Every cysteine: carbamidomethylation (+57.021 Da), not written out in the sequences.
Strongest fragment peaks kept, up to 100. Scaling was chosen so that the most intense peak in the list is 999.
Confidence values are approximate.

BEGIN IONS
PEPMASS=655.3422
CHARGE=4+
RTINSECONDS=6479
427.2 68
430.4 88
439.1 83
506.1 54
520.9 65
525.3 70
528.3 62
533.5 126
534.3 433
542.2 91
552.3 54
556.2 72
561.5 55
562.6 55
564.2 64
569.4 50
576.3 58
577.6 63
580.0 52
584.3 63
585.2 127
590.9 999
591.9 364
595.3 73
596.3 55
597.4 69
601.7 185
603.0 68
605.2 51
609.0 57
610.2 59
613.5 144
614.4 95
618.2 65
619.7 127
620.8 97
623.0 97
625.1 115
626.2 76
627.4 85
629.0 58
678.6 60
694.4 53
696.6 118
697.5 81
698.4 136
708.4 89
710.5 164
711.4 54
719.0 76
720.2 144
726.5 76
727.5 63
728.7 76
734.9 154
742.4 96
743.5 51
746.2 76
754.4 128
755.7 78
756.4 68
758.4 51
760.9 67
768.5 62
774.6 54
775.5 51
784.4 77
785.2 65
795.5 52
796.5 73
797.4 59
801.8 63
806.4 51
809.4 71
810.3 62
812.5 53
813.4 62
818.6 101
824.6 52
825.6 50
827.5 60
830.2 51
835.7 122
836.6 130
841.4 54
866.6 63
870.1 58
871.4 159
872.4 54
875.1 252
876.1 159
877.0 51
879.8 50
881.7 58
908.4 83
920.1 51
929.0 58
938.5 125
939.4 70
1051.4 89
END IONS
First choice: NTHATTHNAYDLEVIDIFK[Label:13C(6)15N(2)]IER[Label:13C(6)15N(4)] (prob. 99%)
Modified residues: a heavy SILAC label on K19 and a heavy SILAC label on R22 | Formula: C103[13C]12H178N26[15N]6O37 | Calculated monoisotopic mass: 2617.3255 Da | Mass error: +5.4 ppm | Share of listed intensity explained: 12% | Protein match: Poly [ADP-ribose] polymerase 1 (PARP1, P09874) | Order not shown by the fragments: N1-T5, T6-N8, A9-Y10, D11-E13, V14-I15, D16-I17, F18-K19, I20-R22
Explained peaks: 427.2 is y3, 525.3 is b5, 710.5 is y5, 711.4 is y5+i, 734.9 is b13^2, 754.4 is y12^2, 835.7 is y21^3 or y13^2, 871.4 is y14^2, 938.5 is y7, 939.4 is y7+i

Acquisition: The sample is from Homo sapiens. Proteins were cut into peptides with trypsin. Measured on LTQ Orbitrap Velos (CID). The fragment scans are low resolution (about ±0.5 m/z).